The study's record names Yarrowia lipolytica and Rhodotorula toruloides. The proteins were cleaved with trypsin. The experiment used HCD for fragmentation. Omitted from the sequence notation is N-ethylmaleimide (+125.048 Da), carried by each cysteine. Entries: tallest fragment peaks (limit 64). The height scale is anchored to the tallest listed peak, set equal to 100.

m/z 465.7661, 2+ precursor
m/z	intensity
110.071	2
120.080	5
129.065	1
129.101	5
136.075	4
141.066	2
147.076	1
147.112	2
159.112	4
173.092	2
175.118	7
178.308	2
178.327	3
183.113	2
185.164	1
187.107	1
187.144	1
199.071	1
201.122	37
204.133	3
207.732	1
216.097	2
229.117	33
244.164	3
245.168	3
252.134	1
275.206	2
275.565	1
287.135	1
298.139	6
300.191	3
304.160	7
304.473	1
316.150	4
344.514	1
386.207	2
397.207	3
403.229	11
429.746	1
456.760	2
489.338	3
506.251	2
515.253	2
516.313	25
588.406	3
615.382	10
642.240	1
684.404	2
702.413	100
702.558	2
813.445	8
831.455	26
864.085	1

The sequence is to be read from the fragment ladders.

The neutral mass is 929.518 Da for the 2+ precursor at m/z 465.7661.

y ions read from the C-terminal end; the starting point is water plus a proton (19.018):
y1 175.118: +156.100 = R
y2 304.160: +129.042 = E
y3 403.229: +99.069 = V
y4 516.313: +113.084 = L/I
y5 615.382: +99.069 = V
y6 702.413: +87.031 = S
y7 831.455: +129.042 = E
Intact peptide (MH+) less the final y ion: 99.07 = V

b series read N-terminus first; origin at a proton (1.007):
b2 229.117: +228.110 = possibly D + L/I, or E + V, or M + P (order not shown)
b3 316.150: +87.033 = S

Calculated mass 929.518 Da; matched peptide VESVLVER. The steps do not tell L from I, so the letters chosen there are not shown by the ladders.

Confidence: 99%
Assigned peaks: internal SV-CO at 159.112, y1 at 175.118, internal SV at 187.107, a2 at 201.122, b2 at 229.117, y2-NH3 at 287.135, b3-H2O at 298.139, internal SVL at 300.191, y2 at 304.160, b3 at 316.150, y3-NH3 at 386.207, b4-H2O at 397.207, y3 at 403.229, prec-H2O(2+) at 456.760, y4 at 516.313, y5 at 615.382, y6-H2O at 684.404, y6 at 702.413, y7-H2O at 813.445, y7 at 831.455